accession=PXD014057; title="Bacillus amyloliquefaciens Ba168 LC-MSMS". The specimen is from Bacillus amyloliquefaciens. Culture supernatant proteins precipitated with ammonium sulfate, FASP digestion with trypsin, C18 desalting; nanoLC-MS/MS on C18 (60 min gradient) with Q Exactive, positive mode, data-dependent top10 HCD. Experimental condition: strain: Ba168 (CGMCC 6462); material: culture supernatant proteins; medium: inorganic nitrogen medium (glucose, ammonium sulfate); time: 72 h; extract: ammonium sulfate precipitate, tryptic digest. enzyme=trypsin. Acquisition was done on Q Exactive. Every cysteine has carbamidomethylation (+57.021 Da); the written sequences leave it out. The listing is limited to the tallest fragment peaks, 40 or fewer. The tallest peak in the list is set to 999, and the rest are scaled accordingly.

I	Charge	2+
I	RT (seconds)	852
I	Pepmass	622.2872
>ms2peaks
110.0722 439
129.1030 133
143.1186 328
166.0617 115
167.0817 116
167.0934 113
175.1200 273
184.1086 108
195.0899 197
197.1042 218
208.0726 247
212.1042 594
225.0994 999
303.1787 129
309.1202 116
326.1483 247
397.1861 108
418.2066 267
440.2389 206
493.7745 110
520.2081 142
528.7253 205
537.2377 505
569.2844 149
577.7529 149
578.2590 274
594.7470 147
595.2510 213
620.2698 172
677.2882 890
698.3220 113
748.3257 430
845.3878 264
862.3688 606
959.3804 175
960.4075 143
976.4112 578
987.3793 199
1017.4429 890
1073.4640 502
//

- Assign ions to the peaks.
  175.1200 -> y1 +R, 418.2066 -> y3 +NE, 620.2698 -> y5 +SD, 677.2882 -> y6 +G, 748.3257 -> y7 +A, 862.3688 -> y8 +N, 976.4112 -> y9 +N, 1073.4640 -> y10 +P, 537.2377 -> y10 2+, 959.3804 -> y9-NH3, 528.7253 -> y10-NH3 2+, 578.2590 -> y11-NH3 2+, 143.1186 -> a2, 184.1086 -> int PN-CO, 212.1042 -> int PN, 326.1483 -> int PNN, 397.1861 -> int PNNA

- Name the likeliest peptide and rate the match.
  AVPNNAGSDNER (99%)

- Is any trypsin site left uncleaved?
  Missed cleavages: none.